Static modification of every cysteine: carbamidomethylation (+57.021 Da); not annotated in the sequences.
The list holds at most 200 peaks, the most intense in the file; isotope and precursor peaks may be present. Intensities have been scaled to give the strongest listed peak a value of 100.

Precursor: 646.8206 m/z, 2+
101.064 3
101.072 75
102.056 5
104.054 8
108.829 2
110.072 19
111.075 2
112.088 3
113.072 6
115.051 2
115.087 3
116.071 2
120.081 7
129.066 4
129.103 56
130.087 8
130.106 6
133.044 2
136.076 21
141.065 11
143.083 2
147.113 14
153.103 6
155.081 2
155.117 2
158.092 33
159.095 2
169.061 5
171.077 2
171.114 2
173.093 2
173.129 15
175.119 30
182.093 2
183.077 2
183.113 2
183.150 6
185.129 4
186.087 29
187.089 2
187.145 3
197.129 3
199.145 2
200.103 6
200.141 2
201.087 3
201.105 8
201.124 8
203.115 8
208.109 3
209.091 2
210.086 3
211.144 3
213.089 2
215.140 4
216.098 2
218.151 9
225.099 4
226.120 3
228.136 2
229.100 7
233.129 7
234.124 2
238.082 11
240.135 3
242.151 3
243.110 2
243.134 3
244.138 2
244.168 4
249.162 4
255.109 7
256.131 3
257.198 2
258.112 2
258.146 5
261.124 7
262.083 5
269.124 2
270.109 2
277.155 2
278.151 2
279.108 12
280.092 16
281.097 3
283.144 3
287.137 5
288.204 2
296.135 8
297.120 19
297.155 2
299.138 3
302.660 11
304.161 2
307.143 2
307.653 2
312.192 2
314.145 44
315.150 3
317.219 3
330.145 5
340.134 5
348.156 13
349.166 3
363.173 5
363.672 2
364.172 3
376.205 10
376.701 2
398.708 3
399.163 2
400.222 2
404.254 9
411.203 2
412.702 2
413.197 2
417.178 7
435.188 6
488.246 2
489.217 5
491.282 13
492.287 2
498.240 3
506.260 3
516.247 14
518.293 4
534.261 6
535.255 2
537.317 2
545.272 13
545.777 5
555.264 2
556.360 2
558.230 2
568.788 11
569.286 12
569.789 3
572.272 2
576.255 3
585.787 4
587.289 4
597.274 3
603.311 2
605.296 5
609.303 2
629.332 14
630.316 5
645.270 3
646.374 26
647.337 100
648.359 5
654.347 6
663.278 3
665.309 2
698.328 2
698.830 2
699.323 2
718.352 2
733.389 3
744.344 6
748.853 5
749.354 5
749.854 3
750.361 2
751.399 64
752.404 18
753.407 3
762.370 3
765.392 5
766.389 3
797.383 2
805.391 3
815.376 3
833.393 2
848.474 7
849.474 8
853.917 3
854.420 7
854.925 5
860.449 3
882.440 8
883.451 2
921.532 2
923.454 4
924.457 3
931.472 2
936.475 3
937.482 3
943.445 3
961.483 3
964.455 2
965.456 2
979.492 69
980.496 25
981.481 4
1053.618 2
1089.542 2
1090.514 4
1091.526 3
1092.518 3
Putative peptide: NAQPMPYSSVAK (confidence 99%)
Modified residues: none; Molecular formula: C56H89N15O18S; Monoisotopic mass: 1291.6231 Da; Bond coverage: 10 of 11; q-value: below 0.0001
Peak labels: y1 = 147.113, y2 = 218.151, y3 = 317.219, y4 = 404.254, y5 = 491.282, y6 = 654.347, y7 = 751.399, y7^2 = 376.205, y8 = 882.440, y9 = 979.492, b2 = 186.087, b3 = 314.145, b4 = 411.203, y1-H2O = 129.103, y1-NH3 = 130.087, y2-H2O = 200.141, y2-NH3 = 201.124, y7-H2O = 733.389, y9-H2O = 961.483, y10-H2O = 1089.542, y10-NH3 = 1090.514, y10-H2O^2 = 545.272, b2-NH3 = 169.061, b3-H2O = 296.135, b3-NH3 = 297.120, a2 = 158.092, int(VA) = 171.114, int(AQ) = 200.103, int(PM-CO) = 201.105, int(QP) = 226.120, int(PM) = 229.100, int(PY-CO) = 233.129, int(SVA-H2O) = 240.135, int(SVA) = 258.146, int(PY) = 261.124, int(AQP) = 297.155, int(PYS-H2O) = 330.145, int(PYS) = 348.156, int(PYSS) = 435.188, int(PMPY) = 489.217, int(PYSSVA) = 605.296, int(PMPYSS) = 663.278, imm(Q) = 101.072, imm(M) = 104.054, imm(Y) = 136.076, y1-H2O iso1 = 130.106, a2 iso1 = 159.095, b2 iso1 = 187.089, b3 iso1 = 315.150, y5 iso1 = 492.287, y10-H2O^2 iso1 = 545.777, y7 iso1 = 752.404, y7 iso2 = 753.407, y8 iso1 = 883.451, y9 iso1 = 980.496, y10-NH3 iso1 = 1091.526

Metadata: The sample material stems from Echinococcus multilocularis. Sample conditions: material: metacestode vesicle tissue; method: nanoLC C18, Q Exactive, data-dependent label-free. Protein cleavage by trypsin. For these spectra the fragmentation method was HCD.